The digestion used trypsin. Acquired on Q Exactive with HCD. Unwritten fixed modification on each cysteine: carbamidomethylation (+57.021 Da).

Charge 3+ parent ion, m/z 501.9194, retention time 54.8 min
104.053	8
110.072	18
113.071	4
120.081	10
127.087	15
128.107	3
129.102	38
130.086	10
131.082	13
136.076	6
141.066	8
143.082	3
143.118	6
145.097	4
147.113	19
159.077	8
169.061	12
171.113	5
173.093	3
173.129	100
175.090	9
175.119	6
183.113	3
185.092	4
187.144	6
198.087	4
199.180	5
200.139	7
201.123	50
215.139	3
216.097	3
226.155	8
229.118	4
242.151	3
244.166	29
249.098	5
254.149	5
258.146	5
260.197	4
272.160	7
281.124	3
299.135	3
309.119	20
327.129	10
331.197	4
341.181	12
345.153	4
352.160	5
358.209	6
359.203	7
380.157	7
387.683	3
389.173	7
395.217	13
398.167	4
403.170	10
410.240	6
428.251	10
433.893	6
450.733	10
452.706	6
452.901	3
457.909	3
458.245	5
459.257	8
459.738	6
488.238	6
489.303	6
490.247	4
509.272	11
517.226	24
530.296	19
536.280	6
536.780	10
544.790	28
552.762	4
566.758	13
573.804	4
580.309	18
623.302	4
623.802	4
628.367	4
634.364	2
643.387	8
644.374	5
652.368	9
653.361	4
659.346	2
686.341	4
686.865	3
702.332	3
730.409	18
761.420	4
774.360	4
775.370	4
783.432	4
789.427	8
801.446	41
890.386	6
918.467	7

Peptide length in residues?
Length: 14 residues.

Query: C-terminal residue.
K = lysine.

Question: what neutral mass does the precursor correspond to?
The m/z less the proton mass (1.00728), all multiplied by 3, is 1502.736 Da.

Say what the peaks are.
mz,ion
147.113,y1 +K
260.197,y2 +L
489.303,y4 +TQ
652.368,y5 +Y
789.427,y6 +H
395.217,y6 2+
918.467,y7 +E
459.738,y7 2+
509.272,y8 2+ +V
544.790,y9 2+ +A
580.309,y10 2+ +A
659.346,y12 2+ +GT
129.102,y1-H2O
130.086,y1-NH3
450.733,y7-H2O 2+
536.280,y9-NH3 2+
169.061,b2-H2O
327.129,b4-H2O
398.167,b5-H2O
159.077,a2
216.097,a3
242.151,int. AAV
110.072,immonium H
136.076,immonium Y

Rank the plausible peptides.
{"EGGTAAVEHYTQLK": 0.99}

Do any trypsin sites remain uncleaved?
No site was missed.

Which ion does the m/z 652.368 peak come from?
The peak at m/z 652.368 comes from y5, that is, the last 5 residues (YTQLK), charge 1+.